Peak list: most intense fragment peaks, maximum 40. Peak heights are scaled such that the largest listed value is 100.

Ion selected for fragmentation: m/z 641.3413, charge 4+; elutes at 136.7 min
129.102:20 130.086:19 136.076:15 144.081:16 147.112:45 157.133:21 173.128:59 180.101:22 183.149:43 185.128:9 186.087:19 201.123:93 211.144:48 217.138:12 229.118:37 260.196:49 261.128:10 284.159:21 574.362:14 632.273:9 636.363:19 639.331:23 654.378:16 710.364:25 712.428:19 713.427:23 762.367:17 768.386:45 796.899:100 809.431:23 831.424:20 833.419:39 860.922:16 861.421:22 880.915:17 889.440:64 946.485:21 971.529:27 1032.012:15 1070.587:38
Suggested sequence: VTTVVATLGQGPERSQEVAYTDIK (probable, 90%)
Mass error: +0.9 ppm
Intensity explained: 64%
Backbone bonds with an ion: 11 of 23
Protein: Glycogen synthase kinase-3 alpha (GSK3A, P49840)
Order not shown by the fragments: V1-T2, T3-V5, A6-L8, P12-E17, Y20-D22
Peak labels:
ion	m/z
y1-H2O+	129.102
y1-NH3+	130.086
Y immonium	136.076
y1+	147.112
a2+	173.128
int GQ	186.087
b2+	201.123
int EV	229.118
y2+	260.196
b3-H2O+	284.159
y5+	639.331
b7-H2O+	654.378
y6+	710.364
y13++	768.386
y14++	796.899
y7+	809.431
y15++	860.922
y15++ M+1	861.421
y16-NH3++	880.915
y16++	889.440
y19++	1032.012

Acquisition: The sample originates from Homo sapiens. Sample conditions: material: colorectal tissue, microdissected cells (FFPE); clinical group: cancer. enzyme=trypsin. Fragmented using HCD.